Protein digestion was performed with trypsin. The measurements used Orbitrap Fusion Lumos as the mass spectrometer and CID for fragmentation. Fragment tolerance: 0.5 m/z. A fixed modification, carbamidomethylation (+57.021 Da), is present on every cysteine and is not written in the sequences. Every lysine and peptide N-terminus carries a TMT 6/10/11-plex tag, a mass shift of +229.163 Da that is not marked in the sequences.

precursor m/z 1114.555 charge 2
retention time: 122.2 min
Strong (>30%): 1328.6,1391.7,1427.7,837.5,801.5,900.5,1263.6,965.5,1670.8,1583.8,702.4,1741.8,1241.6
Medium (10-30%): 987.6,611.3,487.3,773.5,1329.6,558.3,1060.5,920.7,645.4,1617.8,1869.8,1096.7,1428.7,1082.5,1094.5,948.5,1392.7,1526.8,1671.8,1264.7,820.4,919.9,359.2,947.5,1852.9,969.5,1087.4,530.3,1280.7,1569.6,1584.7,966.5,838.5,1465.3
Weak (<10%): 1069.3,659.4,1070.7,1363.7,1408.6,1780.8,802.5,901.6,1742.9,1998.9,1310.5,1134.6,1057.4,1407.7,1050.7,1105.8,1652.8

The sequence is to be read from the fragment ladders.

For the precursor at m/z 1114.555 in charge state 2+, the neutral mass is 2227.095 Da.

y ladder from the C-terminus, baseline water + proton = 19.018:
y? 611.3: +592.3 = a gap, not read here
y? 837.5: +226.2 = possibly E + P, or L/I + L/I (order not shown)
y? 965.5: +128.0 = Q
y? 1094.5: +129.0 = E
y? 1241.6: +147.1 = F
y? 1328.6: +87.0 = S
y? 1427.7: +99.1 = V
y? 1526.8: +99.1 = V
y? 1583.8: +57.0 = G
y? 1670.8: +87.0 = S
y? 1741.8: +71.0 = A
y? 1869.8: +128.0 = Q
From the end of the y ladder to the whole peptide (MH+): 358.3 = E with the terminal +229.16

Reading the b ions from the N-terminus, with a proton (1.007) as the start:
b1 359.2: +358.2 = E with the terminal +229.16
b2 487.3: +128.1 = Q
b3 558.3: +71.0 = A
b4 645.4: +87.1 = S
b5 702.4: +57.0 = G
b6 801.5: +99.1 = V
b7 900.5: +99.0 = V
b8 987.6: +87.1 = S
b9 1134.6: +147.0 = F
b10 1263.6: +129.0 = E
b11 1391.7: +128.1 = Q
b13 1617.8: +226.1 = possibly E + P, or L/I + L/I (order not shown)
b14 1780.8: +163.0 = Y
From the final b ion to the full peptide (MH+, water subtracted): 429.3 = a gap, not read here

From these steps alone: EQASGVVSFEQ[226.1]Y[429.3].

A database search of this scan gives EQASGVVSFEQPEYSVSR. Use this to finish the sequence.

226.1: PE, 226.095 by calculation
429.3: SVSR, 429.234 by calculation
Total: 2227.096 Da calculated, 2227.095 Da from the precursor.

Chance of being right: 0.99
Ion assignments:
611.3: y5
837.5: y7
965.5: y8
1094.5: y9
1241.6: y10
1328.6: y11
1427.7: y12
1526.8: y13
1583.8: y14
1670.8: y15
1741.8: y16
1869.8: y17
359.2: b1
487.3: b2
558.3: b3
645.4: b4
702.4: b5
801.5: b6
900.5: b7
987.6: b8
1134.6: b9
1263.6: b10
1391.7: b11
1617.8: b13
1780.8: b14
820.4: y7-17
947.5: y8-18
948.5: y8-17
1652.8: y15-18
1852.9: y17-17
969.5: b8-18
530.3: a3
773.5: a6
1363.7: a11
1105.8: precursor-18(2+)
802.5: b6 13C
838.5: y7 13C
901.6: b7 13C
966.5: y8 13C
1264.7: b10 13C
1329.6: y11 13C
1392.7: b11 13C
1428.7: y12 13C
1584.7: y14 13C
1671.8: y15 13C
1742.9: y16 13C